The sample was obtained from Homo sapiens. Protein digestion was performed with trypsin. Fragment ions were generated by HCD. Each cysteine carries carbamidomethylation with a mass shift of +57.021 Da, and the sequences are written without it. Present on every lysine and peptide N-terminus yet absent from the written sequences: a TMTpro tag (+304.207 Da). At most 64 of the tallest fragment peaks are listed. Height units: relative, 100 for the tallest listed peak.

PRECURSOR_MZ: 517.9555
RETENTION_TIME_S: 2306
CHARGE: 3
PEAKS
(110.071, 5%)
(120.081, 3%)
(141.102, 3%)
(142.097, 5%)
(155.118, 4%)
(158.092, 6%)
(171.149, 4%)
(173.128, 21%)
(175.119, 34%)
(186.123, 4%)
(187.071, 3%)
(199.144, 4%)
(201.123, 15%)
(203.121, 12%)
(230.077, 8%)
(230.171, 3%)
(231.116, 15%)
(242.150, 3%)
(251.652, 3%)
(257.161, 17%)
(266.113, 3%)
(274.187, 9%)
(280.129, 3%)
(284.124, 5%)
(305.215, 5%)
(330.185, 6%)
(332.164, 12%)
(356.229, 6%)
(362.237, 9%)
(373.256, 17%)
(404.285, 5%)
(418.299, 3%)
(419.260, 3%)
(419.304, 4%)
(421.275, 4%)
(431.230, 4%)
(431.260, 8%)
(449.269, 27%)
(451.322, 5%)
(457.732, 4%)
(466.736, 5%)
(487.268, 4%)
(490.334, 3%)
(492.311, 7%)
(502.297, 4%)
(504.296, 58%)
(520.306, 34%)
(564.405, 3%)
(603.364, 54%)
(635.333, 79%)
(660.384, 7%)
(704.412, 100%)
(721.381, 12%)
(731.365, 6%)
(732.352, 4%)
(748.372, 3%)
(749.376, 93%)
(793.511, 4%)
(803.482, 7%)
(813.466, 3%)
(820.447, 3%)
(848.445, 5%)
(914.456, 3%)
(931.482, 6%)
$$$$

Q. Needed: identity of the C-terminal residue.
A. R = arginine.

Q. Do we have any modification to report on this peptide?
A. No modifications to list.

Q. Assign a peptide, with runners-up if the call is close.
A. GSADNVTVMVVR
Estimated confidence: very high, 99%

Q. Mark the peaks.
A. 158.09: y1-NH3, 171.15: internal-VV-CO, 173.13: internal-VT-CO, 175.12: y1, 187.07: internal-AD, 199.14: internal-VV, 201.12: internal-VT, 203.12: internal-VM-CO, 230.08: internal-DN, 231.12: internal-VM, 257.16: y2-NH3, 274.19: y2, 305.22: intact tag, 330.19: internal-VMV, 332.16: internal-TVM, 356.23: y3-NH3, 362.24: b1, 373.26: y3, 421.28: a2, 431.23: internal-VTVM, 431.26: b2-H2O, 449.27: b2, 487.27: y4-NH3, 492.31: a3, 502.30: b3-H2O, 504.30: y4, 520.31: b3, 603.36: y5, 635.33: b4, 704.41: y6, 721.38: a5, 731.37: b5-H2O, 732.35: b5-NH3, 749.38: b5, 803.48: y7, 820.45: a6, 848.45: b6, 931.48: b7-H2O

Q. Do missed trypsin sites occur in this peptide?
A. No, none.

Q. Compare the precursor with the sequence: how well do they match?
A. The deviation from the calculated m/z of 517.9543 is +2.3 ppm.

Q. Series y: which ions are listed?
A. y1, y2, y3, y4, y5, y6 and y7.

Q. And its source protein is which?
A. Integrin-linked kinase-associated serine/threonine phosphatase 2C (ILKAP, Q9H0C8), residues 378 to 389.